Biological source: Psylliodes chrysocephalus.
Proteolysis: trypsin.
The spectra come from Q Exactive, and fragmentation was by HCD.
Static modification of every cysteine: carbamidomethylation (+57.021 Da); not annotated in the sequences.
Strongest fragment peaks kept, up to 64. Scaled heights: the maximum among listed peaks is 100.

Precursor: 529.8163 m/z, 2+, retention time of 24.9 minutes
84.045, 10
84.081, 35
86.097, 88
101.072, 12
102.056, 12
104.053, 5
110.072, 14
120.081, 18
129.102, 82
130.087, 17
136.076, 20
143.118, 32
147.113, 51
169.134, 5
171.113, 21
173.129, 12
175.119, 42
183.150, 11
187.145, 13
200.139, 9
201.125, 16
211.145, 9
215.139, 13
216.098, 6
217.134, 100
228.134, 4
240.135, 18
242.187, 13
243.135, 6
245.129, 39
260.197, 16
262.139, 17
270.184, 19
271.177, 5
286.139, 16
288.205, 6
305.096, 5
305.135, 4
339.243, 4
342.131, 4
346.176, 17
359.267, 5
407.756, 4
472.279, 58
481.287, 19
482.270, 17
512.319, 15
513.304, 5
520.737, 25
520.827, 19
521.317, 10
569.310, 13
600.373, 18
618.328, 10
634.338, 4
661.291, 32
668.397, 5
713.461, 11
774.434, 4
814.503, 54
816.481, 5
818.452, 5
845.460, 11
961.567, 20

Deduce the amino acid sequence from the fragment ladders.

The precursor at m/z 529.8163, charge 2+, has a neutral mass of 1057.618 Da.

Series: y; read from: C-terminus; start: water plus a proton (19.018):
y1 147.113: +128.095 = K
y2 262.139: +115.026 = D
y4 472.279: +210.140 = maybe L/I + P; order not shown
y5 600.373: +128.094 = K
y6 713.461: +113.088 = L/I
y7 814.503: +101.042 = T
y8 961.567: +147.064 = F
Step from the last y ion to MH+: 97.06 = P

From the N-terminus, the b series, with one proton (1.007) as its origin:
b2 245.129: +244.122 = maybe F + P, or L/I + M; order not shown
b3 346.176: +101.047 = T

What the steps support is PFTLK{210.140}DK; they leave the rest open. Read L as L or I.

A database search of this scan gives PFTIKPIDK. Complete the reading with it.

Gap 210.140 -> PI (210.137)
Calculated mass 1057.617 Da; observed 1057.618 Da.

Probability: 0.99
Assignments:
* 84.081 = immonium K-NH3
* 86.097 = immonium L/I
* 120.081 = immonium F
* 129.102 = y1-H2O
* 130.087 = y1-NH3
* 147.113 = y1
* 183.150 = internal PI-CO
* 187.145 = internal TI-CO
* 211.145 = internal PI
* 215.139 = internal TI
* 217.134 = a2
* 242.187 = internal IK
* 245.129 = b2
* 262.139 = y2
* 346.176 = b3
* 407.756 = y7++
* 472.279 = y4
* 481.287 = y8++
* 600.373 = y5
* 713.461 = y6
* 814.503 = y7
* 961.567 = y8